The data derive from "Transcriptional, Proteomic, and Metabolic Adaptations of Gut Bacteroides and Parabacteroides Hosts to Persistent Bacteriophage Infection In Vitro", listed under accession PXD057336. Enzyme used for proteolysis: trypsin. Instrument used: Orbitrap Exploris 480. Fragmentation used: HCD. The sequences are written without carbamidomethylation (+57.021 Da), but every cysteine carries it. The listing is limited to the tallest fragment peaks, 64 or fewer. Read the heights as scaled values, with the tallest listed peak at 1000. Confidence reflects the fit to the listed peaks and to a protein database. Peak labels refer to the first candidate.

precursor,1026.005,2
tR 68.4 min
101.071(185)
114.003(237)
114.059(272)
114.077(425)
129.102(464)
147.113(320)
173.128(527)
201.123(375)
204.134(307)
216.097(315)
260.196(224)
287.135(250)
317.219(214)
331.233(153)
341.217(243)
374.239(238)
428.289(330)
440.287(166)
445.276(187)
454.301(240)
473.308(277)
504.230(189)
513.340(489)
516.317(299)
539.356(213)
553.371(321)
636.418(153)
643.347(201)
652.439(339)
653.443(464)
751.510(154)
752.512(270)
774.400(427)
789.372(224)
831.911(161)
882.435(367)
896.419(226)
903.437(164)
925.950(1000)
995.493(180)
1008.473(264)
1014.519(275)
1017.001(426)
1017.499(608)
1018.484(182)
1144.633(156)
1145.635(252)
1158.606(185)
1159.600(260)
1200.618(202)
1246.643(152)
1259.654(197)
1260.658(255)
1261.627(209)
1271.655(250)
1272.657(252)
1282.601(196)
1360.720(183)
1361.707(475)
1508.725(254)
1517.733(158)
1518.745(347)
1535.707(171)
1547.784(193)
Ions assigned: 129.102 y1-H2O | 147.113 y1 | 173.128 a2 | 201.123 b2 | 260.196 y2 | 331.233 y3 | 445.276 y4 | 504.230 b5 | 516.317 y5 | 774.400 y14++ | 831.911 y15++ | 882.435 y16++ | 896.419 b17++ | 925.950 y17++ | 1017.001 prec-H2O++ | 1017.499 prec-NH3++ | 1145.635 y11 | 1260.658 y12 | 1361.707 y13 | 1535.707 b14 | 1547.784 y14
Candidates: {"TVSTDWTDSN(deam)KDAIANALK": 0.85, "none of these": 0.15}
Calculated mass: 2049.9855 Da | Bond coverage: 12 of 18 | Source protein: site-specific DNA-methyltransferase (adenine-specific) (DW075_01165, A0A415G1J1) | Position in protein: 475-493 | Residues the ladder does not order: T1-V2, S9-I14